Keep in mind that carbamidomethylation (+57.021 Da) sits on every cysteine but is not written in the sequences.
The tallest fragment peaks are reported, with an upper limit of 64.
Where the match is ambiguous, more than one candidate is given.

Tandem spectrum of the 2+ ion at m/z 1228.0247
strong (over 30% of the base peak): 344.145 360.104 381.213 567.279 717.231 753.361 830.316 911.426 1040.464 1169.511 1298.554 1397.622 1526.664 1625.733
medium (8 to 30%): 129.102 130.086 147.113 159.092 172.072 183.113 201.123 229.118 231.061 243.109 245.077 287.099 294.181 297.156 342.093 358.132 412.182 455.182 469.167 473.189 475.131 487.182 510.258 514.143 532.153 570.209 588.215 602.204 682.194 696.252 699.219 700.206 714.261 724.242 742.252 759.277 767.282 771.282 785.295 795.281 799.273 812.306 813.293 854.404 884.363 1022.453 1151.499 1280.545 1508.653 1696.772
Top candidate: IDDEDGNAVEVEEEGTWGESFK 99%
PTMs: none | Cleavages seen: 19 of 21 | Residues the ladder does not order: I1-D2, G6-N7
Marked peaks: 567.28 y5; 911.43 y8; 1526.66 y13; 753.36 y6; 1298.55 y11; 381.21 y3; 1397.62 y12; 830.32 b8; 1040.46 y9; 344.15 b3; 1169.51 y10; 360.10 int. DDE; 1625.73 y14; 245.08 int. DE; 813.29 b8-NH3; 742.25 b7-NH3; 1508.65 y13-H2O; 229.12 b2; 147.11 y1; 854.40 y7; 294.18 y2; 475.13 int. DDED; 510.26 y4; 243.11 int. GNA; 231.06 int. DD; 129.10 y1-H2O; 588.22 b5; 1280.55 y11-H2O; 1696.77 y15; 287.10 int. DGN; 473.19 b4; 1151.50 y10-H2O; 159.09 W immonium; 1022.45 y9-H2O; 130.09 y1-NH3; 812.31 b8-H2O; 201.12 a2; 759.28 b7; 342.09 int. DDE-H2O; 455.18 b4-H2O; 570.21 b5-H2O; 172.07 int. GN

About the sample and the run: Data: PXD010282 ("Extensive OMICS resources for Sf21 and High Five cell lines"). Organisms in this study: Spodoptera frugiperda and Trichoplusia ni. The sample: strain: Sf21; material: cells; extract: tryptic peptides, high pH reversed-phase prefractionated; method: MaxQuant Andromeda peak list, HCD FTMS. The digestion used trypsin. Multiply charged fragments may be listed at their singly charged m/z, since the data were charge-deconvoluted.